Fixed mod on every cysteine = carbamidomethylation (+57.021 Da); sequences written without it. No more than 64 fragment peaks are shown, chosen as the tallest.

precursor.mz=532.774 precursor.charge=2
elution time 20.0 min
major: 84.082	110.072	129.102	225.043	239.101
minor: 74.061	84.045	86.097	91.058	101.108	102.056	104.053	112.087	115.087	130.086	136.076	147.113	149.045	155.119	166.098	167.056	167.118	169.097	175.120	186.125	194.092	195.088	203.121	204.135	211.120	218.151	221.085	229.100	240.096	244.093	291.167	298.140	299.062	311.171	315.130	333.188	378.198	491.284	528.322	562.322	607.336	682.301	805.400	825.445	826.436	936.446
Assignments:
84.045 imm(E-H2O)
84.082 imm(K-NH3)
86.097 imm(L/I)
101.108 a1
102.056 imm(E)
104.053 imm(M)
129.102 y1-H2O
130.086 y1-NH3
147.113 y1
186.125 y2-H2O
204.135 y2
291.167 y3
378.198 y4
491.284 y5
562.322 y6
805.400 y8
936.446 y9
Top candidate: KMNEALSSGK [0.99]
Modifications: none
Cleavages seen: 8 of 9
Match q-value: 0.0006
Measured neutral mass: 1063.533 Da
Stretches of unproven order: N3-E4

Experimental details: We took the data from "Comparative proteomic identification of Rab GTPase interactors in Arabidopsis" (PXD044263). Source species: Arabidopsis thaliana. Experimental condition: strain: Col-0; material: roots; treatment: naphthyl acetic acid; dose: 5 µM; time: 3 days after treatment (17 days growth); medium: 0.3x Murashige and Skoog, 1% sucrose, liquid; extract: anti-GFP co-immunoprecipitation of crosslinked microsomes. Enzymatic digestion was performed using trypsin. Spectrometer: Q Exactive.